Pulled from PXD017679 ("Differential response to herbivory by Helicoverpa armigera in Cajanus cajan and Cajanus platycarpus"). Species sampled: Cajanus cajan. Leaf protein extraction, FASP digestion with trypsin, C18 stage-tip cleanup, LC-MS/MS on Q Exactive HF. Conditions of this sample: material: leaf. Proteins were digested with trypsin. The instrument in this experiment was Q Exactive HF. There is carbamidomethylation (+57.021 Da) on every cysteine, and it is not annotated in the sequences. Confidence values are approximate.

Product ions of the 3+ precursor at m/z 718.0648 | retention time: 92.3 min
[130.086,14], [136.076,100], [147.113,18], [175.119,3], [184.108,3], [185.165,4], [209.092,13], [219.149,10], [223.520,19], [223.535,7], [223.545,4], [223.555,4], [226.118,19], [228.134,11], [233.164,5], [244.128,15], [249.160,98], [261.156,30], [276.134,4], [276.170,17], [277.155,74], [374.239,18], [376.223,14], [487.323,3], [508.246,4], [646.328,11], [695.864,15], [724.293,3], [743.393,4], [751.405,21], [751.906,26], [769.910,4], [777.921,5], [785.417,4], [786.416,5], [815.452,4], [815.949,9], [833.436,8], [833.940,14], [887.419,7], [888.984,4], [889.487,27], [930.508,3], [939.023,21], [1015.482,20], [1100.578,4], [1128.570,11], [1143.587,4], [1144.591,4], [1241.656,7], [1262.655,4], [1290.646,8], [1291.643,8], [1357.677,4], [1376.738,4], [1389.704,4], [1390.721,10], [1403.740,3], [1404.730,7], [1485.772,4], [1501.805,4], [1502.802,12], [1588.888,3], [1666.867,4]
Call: YLVFKPDREELFQILNK, 0.99
Molecular formula: C102H158N24O27; Calculated monoisotopic mass: 2151.1728 Da; Error: -0.1 ppm; Matched intensity: 59%; Protein match: Cyanobacterial aminoacyl-tRNA synthetase CAAD domain-containing protein (KK1_000361, A0A151SH71); Protein's organism: Cajanus cajan; Observed mass: 2151.173 Da; Stretches of unproven order: Y1-L2, P6-Q13
Peaks accounted for: 147.113 -> y1; 261.156 -> y2; 374.239 -> y3; 487.323 -> y4; 1501.805 -> y12; 751.405 -> y12++; 815.452 -> y13++; 888.984 -> y14++; 277.155 -> b2; 376.223 -> b3; 833.436 -> b13++; 130.086 -> y1-NH3; 244.128 -> y2-NH3; 249.160 -> a2; 228.134 -> int LN; 276.134 -> int FQ; 276.170 -> int FK; 136.076 -> Imm-Y; 751.906 -> y12++ isotope; 833.940 -> b13++ isotope